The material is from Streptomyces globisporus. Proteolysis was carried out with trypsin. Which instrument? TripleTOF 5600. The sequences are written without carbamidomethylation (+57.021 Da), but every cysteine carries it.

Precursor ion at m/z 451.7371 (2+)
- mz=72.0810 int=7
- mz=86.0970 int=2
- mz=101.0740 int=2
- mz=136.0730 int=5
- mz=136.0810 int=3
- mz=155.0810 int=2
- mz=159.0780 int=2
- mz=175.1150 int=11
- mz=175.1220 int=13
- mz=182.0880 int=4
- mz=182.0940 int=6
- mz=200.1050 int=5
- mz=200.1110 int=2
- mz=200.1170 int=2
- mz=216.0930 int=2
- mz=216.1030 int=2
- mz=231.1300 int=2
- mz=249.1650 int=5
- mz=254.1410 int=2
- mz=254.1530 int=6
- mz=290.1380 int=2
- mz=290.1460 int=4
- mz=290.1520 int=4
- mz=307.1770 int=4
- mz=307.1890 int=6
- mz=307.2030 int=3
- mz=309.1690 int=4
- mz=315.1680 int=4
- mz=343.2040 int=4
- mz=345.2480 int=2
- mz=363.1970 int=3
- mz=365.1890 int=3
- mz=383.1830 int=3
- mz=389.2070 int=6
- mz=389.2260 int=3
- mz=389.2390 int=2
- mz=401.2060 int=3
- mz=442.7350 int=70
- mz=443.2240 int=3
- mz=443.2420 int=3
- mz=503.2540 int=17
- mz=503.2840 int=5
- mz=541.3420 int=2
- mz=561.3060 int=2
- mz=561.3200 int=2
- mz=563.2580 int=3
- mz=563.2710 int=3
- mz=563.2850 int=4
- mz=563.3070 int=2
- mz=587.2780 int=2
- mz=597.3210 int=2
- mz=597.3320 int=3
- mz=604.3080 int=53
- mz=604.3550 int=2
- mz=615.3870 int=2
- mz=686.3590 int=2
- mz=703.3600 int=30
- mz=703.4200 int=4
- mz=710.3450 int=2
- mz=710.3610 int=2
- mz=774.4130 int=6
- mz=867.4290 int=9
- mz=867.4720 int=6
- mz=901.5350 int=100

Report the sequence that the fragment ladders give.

Precursor (2+) at m/z 451.7371: neutral mass 901.460 Da.

In the y series, reading runs from the C-terminus and begins at water plus a proton (19.018):
y1 175.1220: +156.1042 = R
y2 290.1460: +115.0240 = D
y3 389.2070: +99.0610 = V
y4 503.2540: +114.0470 = N
y5 604.3080: +101.0540 = T
y6 703.3600: +99.0520 = V
y7 774.4130: +71.0530 = A
From the last y ion to the whole peptide (MH+): 128.05 = Q

With a calculated mass of 901.462 Da, QAVTNVDR is the matched peptide.

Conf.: confident
Peaks accounted for: 72.0810 immonium V, 175.1220 y1, 182.0940 b2-H2O, 200.1050 b2, 290.1460 y2, 315.1680 internal-VTN, 389.2070 y3, 442.7350 precursor-H2O++, 443.2240 precursor-NH3++, 503.2540 y4, 587.2780 y5-NH3, 604.3080 y5, 686.3590 y6-NH3, 703.3600 y6, 710.3450 b7-H2O, 774.4130 y7